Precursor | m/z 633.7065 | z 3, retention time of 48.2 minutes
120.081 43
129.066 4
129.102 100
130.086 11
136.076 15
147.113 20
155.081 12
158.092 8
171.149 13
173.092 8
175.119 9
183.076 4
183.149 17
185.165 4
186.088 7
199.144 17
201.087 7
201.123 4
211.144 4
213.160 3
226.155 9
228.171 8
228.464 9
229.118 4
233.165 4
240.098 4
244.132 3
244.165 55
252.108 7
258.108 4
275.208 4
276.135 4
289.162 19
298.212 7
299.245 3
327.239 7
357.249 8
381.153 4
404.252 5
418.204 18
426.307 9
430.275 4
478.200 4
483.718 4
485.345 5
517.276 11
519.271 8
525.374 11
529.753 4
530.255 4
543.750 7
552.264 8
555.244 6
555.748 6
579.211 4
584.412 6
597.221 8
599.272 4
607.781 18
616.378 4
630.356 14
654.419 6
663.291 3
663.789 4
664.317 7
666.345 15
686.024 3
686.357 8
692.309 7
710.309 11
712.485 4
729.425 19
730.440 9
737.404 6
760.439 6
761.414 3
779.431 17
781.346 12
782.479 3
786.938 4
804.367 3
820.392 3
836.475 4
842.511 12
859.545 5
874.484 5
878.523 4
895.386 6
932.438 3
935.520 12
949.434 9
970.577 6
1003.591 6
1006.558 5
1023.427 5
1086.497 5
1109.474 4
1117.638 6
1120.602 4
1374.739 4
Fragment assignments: 129.10 y1-H2O; 244.17 y2; 120.08 immonium F; 147.11 y1; 935.52 b9-H2O; 842.51 y7-NH3; 525.37 b5; 130.09 y1-NH3; 226.16 y2-H2O; 426.31 b4; 228.17 b2; 357.25 y3; 298.21 int. VVV; 327.24 b3; 737.40 y13(2+); 1117.64 y10; 654.42 b6; 1003.59 y9; 584.41 y5; 859.55 y7; 485.35 y4; 1374.74 y12; 211.14 b2-NH3; 836.48 y15(2+); 786.94 y14(2+); 430.28 y7(2+); 782.48 b7; 299.25 a3
Best hit: KVVVVEQNGSFQVKIPK
Posterior probability: 99%
Alternative assignments: -
Molecular formula: C87H147N23O24 | Calculated mass: 1898.0989 Da | Precursor mass error: -0.7 ppm | Backbone bonds with an ion: 13 of 16 | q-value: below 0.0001 | Order not fixed by the main ion series: K1-V2, G9-S10, F11-Q12
Looks chimeric with: NHEDTLANAGVLFDKEK, 3+, precursor 634.32. Ions: 252.11 b2; 381.15 b3; 404.25 y3; 666.35 y5; 710.31 b6; 779.43 y6; 781.35 b7; 895.39 b8; 1006.56 y9; 1120.60 y10

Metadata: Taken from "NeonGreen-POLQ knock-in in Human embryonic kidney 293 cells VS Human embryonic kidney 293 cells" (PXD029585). The specimen is from Homo sapiens. Experimental condition: strain: HEK-293T; material: nuclear extract; extract: mNeonGreen-Trap immunoprecipitation. Proteolysis was carried out with trypsin. MS2 spectra: HCD, acquired on Orbitrap Exploris 480.